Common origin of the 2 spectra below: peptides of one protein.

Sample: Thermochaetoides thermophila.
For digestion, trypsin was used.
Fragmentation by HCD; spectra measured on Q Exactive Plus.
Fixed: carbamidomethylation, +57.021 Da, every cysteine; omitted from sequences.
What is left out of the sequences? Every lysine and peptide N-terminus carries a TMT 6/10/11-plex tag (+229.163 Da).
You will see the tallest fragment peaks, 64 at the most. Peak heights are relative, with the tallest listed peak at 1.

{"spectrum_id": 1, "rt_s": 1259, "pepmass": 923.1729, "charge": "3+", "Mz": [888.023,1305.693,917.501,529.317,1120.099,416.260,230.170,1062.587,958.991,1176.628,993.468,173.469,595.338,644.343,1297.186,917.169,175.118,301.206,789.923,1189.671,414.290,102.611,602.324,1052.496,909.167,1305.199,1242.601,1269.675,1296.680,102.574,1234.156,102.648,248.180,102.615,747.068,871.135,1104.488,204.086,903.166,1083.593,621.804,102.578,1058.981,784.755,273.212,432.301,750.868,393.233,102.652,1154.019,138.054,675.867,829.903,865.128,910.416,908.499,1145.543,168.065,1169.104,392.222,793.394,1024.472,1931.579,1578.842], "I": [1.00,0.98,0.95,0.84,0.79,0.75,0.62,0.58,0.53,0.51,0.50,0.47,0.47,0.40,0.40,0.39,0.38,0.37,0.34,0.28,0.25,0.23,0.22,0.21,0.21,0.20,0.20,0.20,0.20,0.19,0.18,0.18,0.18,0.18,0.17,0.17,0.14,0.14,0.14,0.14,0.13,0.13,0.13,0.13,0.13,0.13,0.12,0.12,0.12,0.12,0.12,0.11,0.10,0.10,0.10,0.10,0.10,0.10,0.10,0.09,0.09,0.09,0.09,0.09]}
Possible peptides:
#1 ALN[Deamidated]DYADKLDKTEADQIR, 0.99
Peak labels: 175.118 = y1, 230.170 = tag ion, 273.212 = a1, 301.206 = b1, 414.290 = b2, 416.260 = y3, 529.317 = b3, 595.338 = y8^2, 602.324 = y5, 644.343 = b4, 675.867 = b8^2, 747.068 = y15^3, 789.923 = b10^2, 888.023 = y11^2, 917.169 = precursor-18^3, 917.501 = precursor-17^3, 993.468 = b7, 1062.587 = y14^2, 1083.593 = b13^2, 1120.099 = y15^2, 1169.104 = y16-17^2, 1176.628 = b15^2, 1189.671 = y8, 1234.156 = y17^2, 1578.842 = b10

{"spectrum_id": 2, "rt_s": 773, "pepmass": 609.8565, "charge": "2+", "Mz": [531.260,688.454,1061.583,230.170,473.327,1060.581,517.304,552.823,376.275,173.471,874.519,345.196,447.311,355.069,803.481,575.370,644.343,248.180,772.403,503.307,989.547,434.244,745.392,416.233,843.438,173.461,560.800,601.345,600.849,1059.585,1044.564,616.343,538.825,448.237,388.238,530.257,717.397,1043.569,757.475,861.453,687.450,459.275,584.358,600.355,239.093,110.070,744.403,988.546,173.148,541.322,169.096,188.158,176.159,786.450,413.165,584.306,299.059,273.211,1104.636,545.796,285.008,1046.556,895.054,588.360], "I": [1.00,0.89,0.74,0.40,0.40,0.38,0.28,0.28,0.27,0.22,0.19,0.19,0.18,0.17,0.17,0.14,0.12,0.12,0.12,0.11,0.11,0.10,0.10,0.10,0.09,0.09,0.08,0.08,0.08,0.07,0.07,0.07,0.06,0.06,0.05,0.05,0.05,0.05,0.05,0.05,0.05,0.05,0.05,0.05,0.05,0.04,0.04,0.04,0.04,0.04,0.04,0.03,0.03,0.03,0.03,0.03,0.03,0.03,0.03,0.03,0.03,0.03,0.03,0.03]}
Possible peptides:
#1 DAN[Deamidated]LQAK, 0.99
Peak labels: 230.170 = tag ion, 345.196 = b1, 376.275 = y1, 388.238 = a2, 416.233 = b2, 447.311 = y2, 531.260 = b3, 575.370 = y3, 600.849 = precursor-18^2, 601.345 = precursor-17^2, 644.343 = b4, 688.454 = y4, 744.403 = a5, 772.403 = b5, 786.450 = y5-17, 803.481 = y5, 843.438 = b6, 874.519 = y6

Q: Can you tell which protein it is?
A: Iron-sulfur cluster biogenesis chaperone, mitochondrial (CTHT_0033740, G0S5V3, Chaetomium thermophilum).

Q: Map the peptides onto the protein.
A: DANLQAK (360-366), ALNDYADKLDKTEADQIR (583-600).

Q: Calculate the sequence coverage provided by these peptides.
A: Coverage 4% (25/663 residues).